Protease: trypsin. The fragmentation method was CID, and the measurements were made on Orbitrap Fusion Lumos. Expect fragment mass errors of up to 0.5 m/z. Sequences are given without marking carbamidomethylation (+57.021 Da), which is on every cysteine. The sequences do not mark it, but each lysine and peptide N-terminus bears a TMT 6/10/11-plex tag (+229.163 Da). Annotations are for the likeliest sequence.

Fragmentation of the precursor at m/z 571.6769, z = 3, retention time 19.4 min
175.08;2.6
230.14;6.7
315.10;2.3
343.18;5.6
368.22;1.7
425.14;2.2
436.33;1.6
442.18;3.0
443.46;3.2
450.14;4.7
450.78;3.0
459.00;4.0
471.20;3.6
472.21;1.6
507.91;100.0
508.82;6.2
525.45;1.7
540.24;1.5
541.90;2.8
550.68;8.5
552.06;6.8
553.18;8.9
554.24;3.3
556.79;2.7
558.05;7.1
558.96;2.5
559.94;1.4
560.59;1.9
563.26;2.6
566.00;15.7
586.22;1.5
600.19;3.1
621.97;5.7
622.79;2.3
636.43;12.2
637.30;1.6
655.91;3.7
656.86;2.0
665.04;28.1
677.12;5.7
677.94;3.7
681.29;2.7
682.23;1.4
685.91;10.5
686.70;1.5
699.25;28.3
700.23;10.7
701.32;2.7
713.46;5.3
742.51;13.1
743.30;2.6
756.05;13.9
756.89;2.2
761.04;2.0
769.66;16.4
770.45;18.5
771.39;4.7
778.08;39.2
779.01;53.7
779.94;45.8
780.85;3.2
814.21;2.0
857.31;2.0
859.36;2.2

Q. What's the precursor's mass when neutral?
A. Neutral mass = 3 × (m/z − 1.00728) = 1712.009 Da.

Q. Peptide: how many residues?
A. A total of 11 residues.

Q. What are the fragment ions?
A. 175.08 y1, 442.18 y4, 699.25 y6, 621.97 y9++, 685.91 y10++, 343.18 b1, 471.20 b2, 507.91 b5++, 636.43 b7++, 665.04 b8++, 713.46 b9++, 566.00 prec-H2O+++, 472.21 b2 iso1, 700.23 y6 iso1

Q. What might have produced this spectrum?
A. LQAKDEQGPIR
Est. probability: 99%
Close rivals: none in contention

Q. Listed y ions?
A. y1, y4, y6, y9 and y10.